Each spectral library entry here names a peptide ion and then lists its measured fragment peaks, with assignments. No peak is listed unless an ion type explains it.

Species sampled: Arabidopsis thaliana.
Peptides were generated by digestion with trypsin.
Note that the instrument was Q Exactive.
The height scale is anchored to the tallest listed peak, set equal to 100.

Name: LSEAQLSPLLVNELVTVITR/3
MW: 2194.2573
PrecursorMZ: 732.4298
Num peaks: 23
389.249 13 y3
456.246 5 internal-LVNE
488.319 15 y4
511.248 9 b5-18
537.342 4 internal-PLLVN
572.350 4 y10^2+
589.370 65 y5
624.346 3 b6-18
642.352 11 b6
666.388 10 internal-PLLVNE
671.421 19 y6-17
688.440 82 y6
711.372 12 b7-18
729.386 10 b7
801.528 59 y7
921.510 10 b9-18
930.572 27 y8
939.522 31 b9
1027.586 28 y9-17
1044.611 100 y9
1052.607 22 b10
1143.683 39 y10
1151.673 10 b11
Chance of being right: 0.99